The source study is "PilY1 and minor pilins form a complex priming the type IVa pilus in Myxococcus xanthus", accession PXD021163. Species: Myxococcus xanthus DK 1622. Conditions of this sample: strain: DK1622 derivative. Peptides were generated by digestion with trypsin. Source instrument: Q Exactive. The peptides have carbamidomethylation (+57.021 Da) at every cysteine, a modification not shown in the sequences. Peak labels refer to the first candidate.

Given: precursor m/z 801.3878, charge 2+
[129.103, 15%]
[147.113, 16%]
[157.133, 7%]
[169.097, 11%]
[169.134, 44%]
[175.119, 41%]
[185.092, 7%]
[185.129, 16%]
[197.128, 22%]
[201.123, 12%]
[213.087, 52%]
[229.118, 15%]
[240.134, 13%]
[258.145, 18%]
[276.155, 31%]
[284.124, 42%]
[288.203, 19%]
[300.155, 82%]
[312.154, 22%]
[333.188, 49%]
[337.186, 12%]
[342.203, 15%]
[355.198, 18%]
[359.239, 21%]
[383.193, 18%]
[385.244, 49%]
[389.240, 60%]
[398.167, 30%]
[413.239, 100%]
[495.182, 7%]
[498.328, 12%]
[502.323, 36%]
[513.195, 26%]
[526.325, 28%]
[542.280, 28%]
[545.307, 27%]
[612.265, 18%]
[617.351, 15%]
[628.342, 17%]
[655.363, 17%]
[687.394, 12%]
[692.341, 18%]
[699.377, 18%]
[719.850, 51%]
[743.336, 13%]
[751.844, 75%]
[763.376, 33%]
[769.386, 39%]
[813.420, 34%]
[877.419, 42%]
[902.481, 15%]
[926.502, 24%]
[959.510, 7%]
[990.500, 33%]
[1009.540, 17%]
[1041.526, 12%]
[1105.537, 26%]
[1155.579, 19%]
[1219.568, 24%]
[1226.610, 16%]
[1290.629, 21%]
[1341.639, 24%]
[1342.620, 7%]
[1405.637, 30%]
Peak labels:
175.119	y1
288.203	y2
359.239	y3
545.307	y5
692.341	y6
763.376	y7
877.419	y8
990.500	y9
1105.537	y10
1219.568	y11
1290.629	y12
1405.637	y13
751.844	y14^2+
197.128	b2
312.154	b3
383.193	b4
612.265	b6
628.342	y6-CH4SO
699.377	y7-CH4SO
813.420	y8-CH4SO
926.502	y9-CH4SO
1041.526	y10-CH4SO
1155.579	y11-CH4SO
1226.610	y12-CH4SO
1341.639	y13-CH4SO
719.850	y14-CH4SO^2+
743.336	y14-NH3^2+
169.134	a2
355.198	a4
769.386	precursor-CH4SO^2+
284.124	internal PDA
398.167	internal PDAN
513.195	internal PDAND
Peptide candidates:
* VPDANDLNAM(+15.99)GEALR (highly likely)
Formula: C65H108N20O25S
Calculated monoisotopic mass: 1600.7515 Da
Matched intensity: 54%
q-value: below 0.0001
Measured neutral mass: 1600.761 Da
Residues the ladder does not order: G11-E12